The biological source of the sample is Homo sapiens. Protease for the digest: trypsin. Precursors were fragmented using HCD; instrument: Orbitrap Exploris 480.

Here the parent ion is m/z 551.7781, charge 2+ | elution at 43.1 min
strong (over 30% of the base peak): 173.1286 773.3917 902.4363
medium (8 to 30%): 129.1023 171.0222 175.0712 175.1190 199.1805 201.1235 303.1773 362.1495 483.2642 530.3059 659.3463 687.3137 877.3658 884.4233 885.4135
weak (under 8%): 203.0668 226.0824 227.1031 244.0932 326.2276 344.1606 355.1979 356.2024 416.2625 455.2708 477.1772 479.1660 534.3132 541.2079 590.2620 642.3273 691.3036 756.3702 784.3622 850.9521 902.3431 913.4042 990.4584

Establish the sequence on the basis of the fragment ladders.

The precursor ion at m/z 551.7781 carries charge 2+, so its neutral mass is 1101.542 Da.

y ions, from the C-terminus, starting at water plus a proton (19.018):
y1 175.1190: +156.1012 = R
y2 303.1773: +128.0583 = Q
y3 416.2625: +113.0852 = L/I
y4 530.3059: +114.0434 = N
y5 659.3463: +129.0404 = E
y6 773.3917: +114.0454 = N
y7 902.4363: +129.0446 = E
What remains between the final y ion and the whole peptide (MH+)? 200.11 = a mass that would fit L/I + S, or T + V

Putting the steps together: [200.11 Da]ENENLQR. This is not a full sequence. Read L as L or I.

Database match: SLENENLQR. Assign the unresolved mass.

SL weighs 200.116, for the gap of 200.11.
Its calculated mass is 1101.541 Da, and the precursor gives 1101.542.

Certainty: 99%
Marked peaks: 173.1286 a2, 175.1190 y1, 201.1235 b2, 226.0824 internal EN-18, 244.0932 internal EN, 303.1773 y2, 416.2625 y3, 530.3059 y4, 642.3273 y5-17, 659.3463 y5, 756.3702 y6-17, 773.3917 y6, 884.4233 y7-18, 885.4135 y7-17, 902.4363 y7